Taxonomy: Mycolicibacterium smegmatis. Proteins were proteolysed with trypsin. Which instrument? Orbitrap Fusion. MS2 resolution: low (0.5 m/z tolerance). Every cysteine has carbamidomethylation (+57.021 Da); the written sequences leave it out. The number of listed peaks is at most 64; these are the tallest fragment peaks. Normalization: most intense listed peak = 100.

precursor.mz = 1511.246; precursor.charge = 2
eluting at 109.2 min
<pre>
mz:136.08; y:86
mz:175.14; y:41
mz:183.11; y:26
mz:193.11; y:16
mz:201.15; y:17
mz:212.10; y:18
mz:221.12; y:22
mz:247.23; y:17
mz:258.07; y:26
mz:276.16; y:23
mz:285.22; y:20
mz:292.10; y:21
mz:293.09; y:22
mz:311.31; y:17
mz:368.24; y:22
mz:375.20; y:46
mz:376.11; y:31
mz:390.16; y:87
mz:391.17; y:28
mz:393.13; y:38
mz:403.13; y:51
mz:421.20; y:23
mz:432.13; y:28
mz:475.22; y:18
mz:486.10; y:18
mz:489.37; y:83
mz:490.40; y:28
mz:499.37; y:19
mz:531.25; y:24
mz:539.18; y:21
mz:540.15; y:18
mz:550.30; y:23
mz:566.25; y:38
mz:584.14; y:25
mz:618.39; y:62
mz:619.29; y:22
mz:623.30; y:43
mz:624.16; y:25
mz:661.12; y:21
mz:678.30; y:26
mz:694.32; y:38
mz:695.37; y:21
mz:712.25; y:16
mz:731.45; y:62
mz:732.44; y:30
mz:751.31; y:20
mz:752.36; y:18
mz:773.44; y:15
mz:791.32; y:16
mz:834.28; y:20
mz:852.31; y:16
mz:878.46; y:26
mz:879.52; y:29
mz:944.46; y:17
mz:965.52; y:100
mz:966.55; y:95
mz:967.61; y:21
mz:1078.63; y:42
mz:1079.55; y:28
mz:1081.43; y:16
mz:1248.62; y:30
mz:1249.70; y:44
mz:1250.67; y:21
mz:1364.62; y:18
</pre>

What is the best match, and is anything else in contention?
EAGYYGAGTVEYLVGQDGLISFLEVNTR, 99%

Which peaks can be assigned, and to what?
136.08	Y immonium
175.14	y1
183.11	b2-H2O
201.15	b2
258.07	b3
276.16	y2
390.16	y3
391.17	y3 iso1
393.13	a4
403.13	b4-H2O
421.20	b4
489.37	y4
490.40	y4 iso1
566.25	b5-H2O
584.14	b5
618.39	y5
619.29	y5 iso1
623.30	b6-H2O
694.32	b7-H2O
695.37	b7-H2O iso1
712.25	b7
731.45	y6
732.44	y6 iso1
751.31	b8-H2O
852.31	b9-H2O
878.46	y7
965.52	y8
1078.63	y9
1079.55	y9 iso1
1248.62	y11

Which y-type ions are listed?
y1, y2, y3, y4, y5, y6, y7, y8, y9 and y11.

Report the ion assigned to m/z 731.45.
The signal at m/z 731.45 corresponds to y6, namely the last 6 residues (LEVNTR), charge 1+.